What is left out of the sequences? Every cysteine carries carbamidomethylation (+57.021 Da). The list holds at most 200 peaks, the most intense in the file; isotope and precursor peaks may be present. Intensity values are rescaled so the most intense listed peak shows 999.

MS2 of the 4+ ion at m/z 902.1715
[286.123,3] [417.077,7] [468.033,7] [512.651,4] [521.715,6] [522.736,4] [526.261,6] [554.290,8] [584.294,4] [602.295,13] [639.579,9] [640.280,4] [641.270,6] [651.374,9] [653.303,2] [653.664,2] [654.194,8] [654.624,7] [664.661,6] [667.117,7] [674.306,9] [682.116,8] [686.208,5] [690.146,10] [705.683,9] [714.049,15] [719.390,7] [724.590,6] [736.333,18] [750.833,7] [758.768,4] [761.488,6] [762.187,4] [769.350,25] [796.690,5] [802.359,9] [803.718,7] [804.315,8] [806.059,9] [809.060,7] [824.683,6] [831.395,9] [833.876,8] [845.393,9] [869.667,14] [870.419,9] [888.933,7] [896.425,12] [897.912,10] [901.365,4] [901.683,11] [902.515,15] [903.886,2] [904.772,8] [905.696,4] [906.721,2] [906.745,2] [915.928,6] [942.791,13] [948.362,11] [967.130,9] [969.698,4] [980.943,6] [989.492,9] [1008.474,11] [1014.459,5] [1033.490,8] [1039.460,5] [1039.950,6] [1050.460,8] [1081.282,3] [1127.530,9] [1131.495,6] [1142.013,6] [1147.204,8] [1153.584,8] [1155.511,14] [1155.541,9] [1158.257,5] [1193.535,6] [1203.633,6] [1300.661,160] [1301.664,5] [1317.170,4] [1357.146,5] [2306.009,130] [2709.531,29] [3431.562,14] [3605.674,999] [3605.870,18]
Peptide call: MPGPEQAAPQADPHAGHHMHHAPPPIPTDHAAER (uncertain)
Fragment assignments: p at 3605.674, y12 at 1300.661, b22 at 2306.009, b22^3 at 769.350, b33 at 3431.562, y8 at 896.425, b29^3 at 1008.474, p-NH3^4 at 897.912, y28^3 at 989.492, y16^2 at 888.933, b19^2 at 980.943, y11 at 1203.633, b12 at 1193.535, y12+i at 1301.664, b6 at 640.280, b3 at 286.123

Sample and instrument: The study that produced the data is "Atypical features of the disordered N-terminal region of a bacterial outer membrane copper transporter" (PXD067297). The sample was sourced from Caulobacter vibrioides NA1000. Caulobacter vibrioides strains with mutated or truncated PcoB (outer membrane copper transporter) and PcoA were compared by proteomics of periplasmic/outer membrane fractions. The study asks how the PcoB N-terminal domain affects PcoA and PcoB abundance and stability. Sample conditions: strain: NA1000; medium: PYE. The protease used was trypsin. The peptides were measured on timsTOF Pro.